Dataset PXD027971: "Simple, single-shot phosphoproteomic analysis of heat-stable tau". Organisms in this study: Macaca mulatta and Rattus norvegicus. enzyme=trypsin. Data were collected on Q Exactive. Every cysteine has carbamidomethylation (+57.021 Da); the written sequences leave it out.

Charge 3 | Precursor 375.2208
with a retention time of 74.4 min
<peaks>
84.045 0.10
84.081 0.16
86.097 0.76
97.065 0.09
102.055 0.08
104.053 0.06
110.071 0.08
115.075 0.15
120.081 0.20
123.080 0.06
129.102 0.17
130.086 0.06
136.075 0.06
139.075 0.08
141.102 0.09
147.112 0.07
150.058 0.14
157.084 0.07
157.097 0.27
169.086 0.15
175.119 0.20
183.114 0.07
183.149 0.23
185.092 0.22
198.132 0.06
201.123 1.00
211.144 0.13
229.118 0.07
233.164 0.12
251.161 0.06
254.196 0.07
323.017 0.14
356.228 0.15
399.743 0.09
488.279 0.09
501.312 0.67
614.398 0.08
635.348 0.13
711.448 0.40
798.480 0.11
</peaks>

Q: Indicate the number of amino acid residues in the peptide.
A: Its length is 10 residues.

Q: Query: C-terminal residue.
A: Arginine (R).

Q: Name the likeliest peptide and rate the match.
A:
  DLPSPLPTKR [99%]

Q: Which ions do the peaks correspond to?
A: 175.12 y1 +R, 501.31 y4 +PTK, 251.16 y4²⁺, 614.40 y5 +L, 711.45 y6 +P, 356.23 y6²⁺, 798.48 y7 +S, 399.74 y7²⁺, 229.12 b2 +DL, 201.12 a2, 157.10 int. PS-CO, 183.15 int. LP-CO, 185.09 int. PS, 211.14 int. LP, 84.08 imm K-NH3, 86.10 imm L/I